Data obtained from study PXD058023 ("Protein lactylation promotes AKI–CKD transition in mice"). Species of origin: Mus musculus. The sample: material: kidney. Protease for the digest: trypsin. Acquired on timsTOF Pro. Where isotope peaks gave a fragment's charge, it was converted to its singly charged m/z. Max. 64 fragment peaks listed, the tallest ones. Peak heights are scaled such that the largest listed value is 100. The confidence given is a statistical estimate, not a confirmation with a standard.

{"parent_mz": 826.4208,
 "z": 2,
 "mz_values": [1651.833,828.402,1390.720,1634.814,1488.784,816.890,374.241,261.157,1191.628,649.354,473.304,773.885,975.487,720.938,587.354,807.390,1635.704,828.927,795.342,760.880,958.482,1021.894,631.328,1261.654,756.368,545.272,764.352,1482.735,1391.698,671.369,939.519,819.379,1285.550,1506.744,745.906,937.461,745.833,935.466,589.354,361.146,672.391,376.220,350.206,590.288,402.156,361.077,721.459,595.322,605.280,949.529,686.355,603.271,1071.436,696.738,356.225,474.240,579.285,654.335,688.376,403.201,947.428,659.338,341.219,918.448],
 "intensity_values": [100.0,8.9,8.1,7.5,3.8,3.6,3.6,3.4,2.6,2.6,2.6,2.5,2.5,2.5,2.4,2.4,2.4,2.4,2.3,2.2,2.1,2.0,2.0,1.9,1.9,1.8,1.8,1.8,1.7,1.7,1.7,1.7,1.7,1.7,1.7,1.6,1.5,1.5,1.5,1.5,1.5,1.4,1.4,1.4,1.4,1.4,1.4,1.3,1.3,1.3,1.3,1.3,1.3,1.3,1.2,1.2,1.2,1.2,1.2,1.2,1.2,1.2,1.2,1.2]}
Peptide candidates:
  YVEAK[hydroxyisobutyryl]DC[Carbamidomethyl]LNVLNK - weak, 40%
What each peak is: 261.157: y2, 374.241: y3, 473.304: y4, 587.354: y5, 595.322: y9^2, 659.338: b5-18, 686.355: y11-18^2, 958.482: y8-17, 975.487: y8, 1391.698: b11, 1488.784: y12, 1651.833: precursor